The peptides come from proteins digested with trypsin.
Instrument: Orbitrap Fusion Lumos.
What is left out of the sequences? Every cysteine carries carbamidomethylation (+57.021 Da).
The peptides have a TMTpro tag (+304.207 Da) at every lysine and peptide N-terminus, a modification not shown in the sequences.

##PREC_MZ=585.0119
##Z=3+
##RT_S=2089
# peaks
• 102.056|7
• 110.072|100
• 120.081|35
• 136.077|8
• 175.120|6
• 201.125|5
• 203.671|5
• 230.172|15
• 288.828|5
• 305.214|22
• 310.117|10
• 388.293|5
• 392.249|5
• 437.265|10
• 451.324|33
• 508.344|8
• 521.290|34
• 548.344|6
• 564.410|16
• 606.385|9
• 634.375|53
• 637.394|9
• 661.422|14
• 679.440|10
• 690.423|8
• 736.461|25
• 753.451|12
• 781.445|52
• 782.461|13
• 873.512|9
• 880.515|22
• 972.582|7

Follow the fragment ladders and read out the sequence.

The precursor has m/z 585.0119 and charge 3+, which gives a neutral mass of 1752.014 Da.

Series: y; read from: C-terminus; start: water plus a proton (19.018):
y1 451.324: +432.306 = K(+304.21)
y2 564.410: +113.086 = L/I
y3 679.440: +115.030 = D
y4 736.461: +57.021 = G
y5 873.512: +137.051 = H
y6 972.582: +99.070 = V
From the last y ion up to MH+: 780.44 = a gap of unknown composition

Take a proton (1.007) as the start and read the b series from the N-terminus:
b1 392.249: +391.242 = S with the terminal +304.21
b2 521.290: +129.041 = E
b3 634.375: +113.085 = L/I
b4 781.445: +147.070 = F
b5 880.515: +99.070 = V

SEIFVHGDLK, calculated mass 1752.007 Da, is the peptide that was matched. Caveat: nothing in these steps tells L from I.

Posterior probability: 0.99
Fragment matches: 110.072 (imm(H)) | 634.375 (b3) | 781.445 (b4) | 120.081 (imm(F)) | 521.290 (b2) | 451.324 (y1) | 736.461 (y4) | 305.214 (intact tag) | 880.515 (b5) | 564.410 (y2) | 661.422 (y3-H2O) | 753.451 (a4) | 437.265 (y5^2+) | 310.117 (int HGD) | 679.440 (y3) | 873.512 (y5) | 606.385 (a3) | 102.056 (imm(E)) | 972.582 (y6) | 392.249 (b1)